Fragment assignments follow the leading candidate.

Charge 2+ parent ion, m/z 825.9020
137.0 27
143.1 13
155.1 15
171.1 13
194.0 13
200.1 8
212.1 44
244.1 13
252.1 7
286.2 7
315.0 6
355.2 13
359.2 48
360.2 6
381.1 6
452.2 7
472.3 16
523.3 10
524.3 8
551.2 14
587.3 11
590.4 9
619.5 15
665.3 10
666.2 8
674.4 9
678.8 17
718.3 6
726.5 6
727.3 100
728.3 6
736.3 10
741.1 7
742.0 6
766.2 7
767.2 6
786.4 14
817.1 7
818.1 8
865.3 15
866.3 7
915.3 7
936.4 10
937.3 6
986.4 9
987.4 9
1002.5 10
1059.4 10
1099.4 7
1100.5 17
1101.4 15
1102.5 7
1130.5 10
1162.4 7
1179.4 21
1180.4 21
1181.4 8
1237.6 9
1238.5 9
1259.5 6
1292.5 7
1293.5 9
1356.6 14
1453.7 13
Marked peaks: 137.0 = y1-H2O+, 143.1 = a2+, 155.1 = y1+, 171.1 = b2+, 194.0 = y2-H2O+, 212.1 = y2+, 286.2 = b3+, 359.2 = y3+, 360.2 = y3+ M+1, 472.3 = y4+, 523.3 = a5+, 551.2 = b5+, 587.3 = y5+, 590.4 = b11++, 619.5 = y11++, 665.3 = b6+, 674.4 = y12-H2O++, 718.3 = b7-H2O+, 736.3 = b7+, 741.1 = y13++, 786.4 = y7+, 865.3 = b8+, 866.3 = b8+ M+1, 915.3 = y8+, 936.4 = b9+, 937.3 = b9+ M+1, 986.4 = y9+, 1100.5 = y10+, 1101.4 = y10+ M+1, 1162.4 = b11-NH3+, 1179.4 = b11+, 1237.6 = y11+, 1292.5 = b12+
Possible peptides:
1. AVDQHNAEAQDIFGK[+8.0142] [99%]
Modified residues: a heavy SILAC label on K15; Precursor error: +0.3 ppm; Share of listed intensity explained: 54%; Protein match: Kinesin-like protein KIF11 (KIF11, P52732); Observed mass: 1649.789 Da; Order not fixed by the main ion series: A1-V2

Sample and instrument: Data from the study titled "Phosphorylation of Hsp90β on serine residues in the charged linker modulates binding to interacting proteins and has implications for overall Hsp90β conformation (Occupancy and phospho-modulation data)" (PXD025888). Source species: Homo sapiens. Instrument used: Orbitrap Fusion. MS2 resolution: low (0.5 m/z tolerance).